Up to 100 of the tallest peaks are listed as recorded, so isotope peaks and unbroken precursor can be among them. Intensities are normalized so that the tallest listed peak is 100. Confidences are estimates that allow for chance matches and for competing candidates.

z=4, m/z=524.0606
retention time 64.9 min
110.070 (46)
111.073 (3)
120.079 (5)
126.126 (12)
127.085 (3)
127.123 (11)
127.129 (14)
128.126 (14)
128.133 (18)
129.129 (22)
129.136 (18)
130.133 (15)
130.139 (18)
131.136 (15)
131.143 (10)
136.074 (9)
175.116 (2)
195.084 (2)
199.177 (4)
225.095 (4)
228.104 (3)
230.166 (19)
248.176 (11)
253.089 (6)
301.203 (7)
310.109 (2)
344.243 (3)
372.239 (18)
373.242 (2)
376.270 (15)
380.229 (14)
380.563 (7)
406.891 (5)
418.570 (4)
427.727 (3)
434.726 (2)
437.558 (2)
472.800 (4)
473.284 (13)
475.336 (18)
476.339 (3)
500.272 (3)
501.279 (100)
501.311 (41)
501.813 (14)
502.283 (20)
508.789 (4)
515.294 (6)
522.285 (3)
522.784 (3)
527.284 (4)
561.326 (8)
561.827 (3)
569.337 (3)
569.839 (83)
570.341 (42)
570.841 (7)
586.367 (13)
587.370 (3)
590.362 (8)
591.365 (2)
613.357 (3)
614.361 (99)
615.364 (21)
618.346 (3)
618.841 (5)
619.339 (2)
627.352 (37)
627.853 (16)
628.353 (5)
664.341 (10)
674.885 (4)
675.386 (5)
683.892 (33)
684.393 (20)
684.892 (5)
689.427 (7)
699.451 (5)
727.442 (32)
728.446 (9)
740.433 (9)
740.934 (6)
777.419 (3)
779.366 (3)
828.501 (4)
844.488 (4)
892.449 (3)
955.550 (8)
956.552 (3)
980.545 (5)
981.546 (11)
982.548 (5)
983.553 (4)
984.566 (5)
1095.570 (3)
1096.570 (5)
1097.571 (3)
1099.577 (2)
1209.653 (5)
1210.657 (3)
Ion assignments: immonium H 110.070; immonium H M+1 111.073; tag reporter 126.126; tag reporter 127.123; tag reporter 127.129; tag reporter 128.126; tag reporter 128.133; tag reporter 129.129; tag reporter 129.136; tag reporter 130.133; tag reporter 130.139; tag reporter 131.136; tag reporter 131.143; internal-HG 195.084; internal-DH-CO 225.095; whole tag 230.166; internal-DH 253.089; b1+ 301.203; internal-DHG 310.109; a2+ 344.243; b2+ 372.239; b2+ M+1 373.242; y1+ 376.270; y8+++ 380.229; y8+++ M+1 380.563; y9+++ 418.570; y6++ 472.800; a3+ 473.284; y2+ 475.336; y2+ M+1 476.339; b3+ 501.279; y7++ 501.311; y7++ M+1 501.813; b3+ M+1 502.283; y8-NH3++ 561.326; y8-NH3++ M+1 561.827; y8++ 569.839; y8++ M+1 570.341; y8++ M+2 570.841; a4+ 586.367; a4+ M+1 587.370; y3+ 590.362; y3+ M+1 591.365; b4+ 614.361; b4+ M+1 615.364; y9-H2O++ 618.346; y9-NH3++ 618.841; y9-NH3++ M+1 619.339; y9++ 627.352; y9++ M+1 627.853; y9++ M+2 628.353; y10-H2O++ 674.885; y10-NH3++ 675.386; y10++ 683.892; y10++ M+1 684.393; y10++ M+2 684.892; y4+ 689.427; a5+ 699.451; b5+ 727.442; b5+ M+1 728.446; y11++ 740.433; y11++ M+1 740.934; y5-NH3+ 828.501; b7+ 955.550; b7+ M+1 956.552
Sequences that fit: {"[+229.1629]-AAELLLDHGVRVDVK[+229.1629]": "99%"}
Chemical formula: C88[13C]8H163N23[15N]2O26 | Mass error: -13.2 ppm | Intensity explained: 87% | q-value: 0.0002 | Organism: Mus musculus

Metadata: Taxonomy: Mus musculus. The study tests whether sitagliptin, an antidiabetic drug, reduces L-dopa-induced dyskinesia in a mouse model of Parkinson's disease made by unilateral 6-OHDA lesion. Lesioned mice received L-dopa with vehicle or with sitagliptin for 11 days, and striatal proteomes were compared by TMT 11-plex labelling with high-pH fractionation. Sample details: run type: fraction series; material: striatum; mixed conditions: vehicle + L-dopa and sitagliptin + L-dopa; fraction: fraction 07. Protein digestion was performed with trypsin. Fragmentation: HCD; instrument: Orbitrap Exploris 240.